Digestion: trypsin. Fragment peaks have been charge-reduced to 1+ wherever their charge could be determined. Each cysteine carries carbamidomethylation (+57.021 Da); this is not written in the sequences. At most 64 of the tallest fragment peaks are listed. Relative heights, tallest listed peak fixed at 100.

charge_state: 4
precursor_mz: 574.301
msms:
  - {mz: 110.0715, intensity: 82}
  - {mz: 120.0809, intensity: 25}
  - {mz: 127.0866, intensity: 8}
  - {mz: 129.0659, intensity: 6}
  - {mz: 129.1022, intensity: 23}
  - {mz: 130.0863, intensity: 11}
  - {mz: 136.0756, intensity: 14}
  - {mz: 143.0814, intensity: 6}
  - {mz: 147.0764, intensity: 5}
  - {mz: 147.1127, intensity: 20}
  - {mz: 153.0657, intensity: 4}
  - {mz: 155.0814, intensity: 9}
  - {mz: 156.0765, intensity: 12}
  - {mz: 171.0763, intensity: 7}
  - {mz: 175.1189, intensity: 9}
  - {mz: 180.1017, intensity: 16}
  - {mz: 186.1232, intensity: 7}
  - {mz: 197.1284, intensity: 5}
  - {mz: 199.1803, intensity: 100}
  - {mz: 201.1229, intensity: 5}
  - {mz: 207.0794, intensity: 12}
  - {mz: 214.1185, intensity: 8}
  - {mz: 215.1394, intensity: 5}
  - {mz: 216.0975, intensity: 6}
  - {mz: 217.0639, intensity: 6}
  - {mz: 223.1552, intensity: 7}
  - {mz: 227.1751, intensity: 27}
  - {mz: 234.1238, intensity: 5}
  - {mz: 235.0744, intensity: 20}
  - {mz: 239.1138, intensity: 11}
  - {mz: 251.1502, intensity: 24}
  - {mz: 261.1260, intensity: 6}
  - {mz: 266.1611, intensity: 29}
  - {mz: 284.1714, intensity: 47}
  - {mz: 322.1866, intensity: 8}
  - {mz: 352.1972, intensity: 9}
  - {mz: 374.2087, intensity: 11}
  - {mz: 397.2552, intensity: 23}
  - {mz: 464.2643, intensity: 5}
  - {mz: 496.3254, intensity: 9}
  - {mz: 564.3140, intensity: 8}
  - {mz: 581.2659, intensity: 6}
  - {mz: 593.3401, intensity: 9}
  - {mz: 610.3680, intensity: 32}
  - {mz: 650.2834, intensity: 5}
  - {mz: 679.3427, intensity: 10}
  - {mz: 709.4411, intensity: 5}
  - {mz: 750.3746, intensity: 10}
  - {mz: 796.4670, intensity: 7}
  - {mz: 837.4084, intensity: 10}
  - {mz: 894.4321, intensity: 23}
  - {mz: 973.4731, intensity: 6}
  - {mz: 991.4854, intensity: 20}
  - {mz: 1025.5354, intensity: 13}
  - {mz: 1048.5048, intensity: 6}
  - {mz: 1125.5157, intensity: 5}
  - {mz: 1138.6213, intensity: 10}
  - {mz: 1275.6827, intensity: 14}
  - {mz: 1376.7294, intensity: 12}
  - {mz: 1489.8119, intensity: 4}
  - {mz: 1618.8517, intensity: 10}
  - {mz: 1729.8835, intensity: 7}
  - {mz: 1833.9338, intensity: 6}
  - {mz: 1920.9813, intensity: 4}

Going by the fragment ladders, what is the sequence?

The uncharged mass of the precursor at m/z 574.301 (4+) is 2293.175 Da.

y series, read from the C-terminus, starting from water plus a proton (19.018):
y1 147.1127: +128.0949 = K
y2 284.1714: +137.0587 = H
y3 397.2552: +113.0838 = L/I
y4 496.3254: +99.0702 = V
y5 610.3680: +114.0426 = N
y6 709.4411: +99.0731 = V
y7 796.4670: +87.0259 = S
y9 1025.5354: +229.0684 = a gap consistent with D + N
y10 1138.6213: +113.0859 = L/I
y11 1275.6827: +137.0614 = H
y12 1376.7294: +101.0467 = T
y13 1489.8119: +113.0825 = L/I
y14 1618.8517: +129.0398 = E
y16 1833.9338: +215.0821 = a gap consistent with N + T, or Q + S
y17 1920.9813: +87.0475 = S
Intact peptide (MH+) less the final y ion: 373.20 = an open gap

b ladder (N-terminus first), start = proton (1.007):
b2 227.1751: +226.1678 = maybe L/I + L/I
b3 374.2087: +147.0336 = M(+15.99)

Partial sequence: <226.1678>M[+15.9949]S<215.0821>ELTHL<229.0684>SVNVLHK. I and L are not distinguished.

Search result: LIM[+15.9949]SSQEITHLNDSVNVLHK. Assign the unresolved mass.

226.1678 Da is LI, whose residues add up to 226.168.
215.0821 Da is SQ, whose residues add up to 215.091.
229.0684 Da is ND, whose residues add up to 229.070.
Whole peptide: calculated 2293.174 Da, measured 2293.175.

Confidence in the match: 99%
Assigned peaks: 110.0715 imm. H, 129.1022 y1-H2O, 130.0863 y1-NH3, 147.1127 y1, 186.1232 internal VN-CO, 197.1284 internal IT-H2O, 199.1803 a2, 207.0794 internal M[+15.9949]S-CO, 214.1185 internal VN, 215.1394 internal IT, 216.0975 internal SQ, 217.0639 internal M[+15.9949]S-H2O, 223.1552 internal HL-CO, 227.1751 b2, 235.0744 internal M[+15.9949]S, 239.1138 internal TH, 251.1502 internal HL, 261.1260 internal IM[+15.9949], 266.1611 y7^3+, 284.1714 y2, 352.1972 internal ITH, 374.2087 b3, 397.2552 y3, 464.2643 internal NVLH, 496.3254 y4, 593.3401 y5-NH3, 610.3680 y5, 709.4411 y6, 796.4670 y7, 1025.5354 y9, 1138.6213 y10, 1275.6827 y11, 1376.7294 y12, 1489.8119 y13, 1618.8517 y14, 1729.8835 y15-NH3, 1833.9338 y16, 1920.9813 y17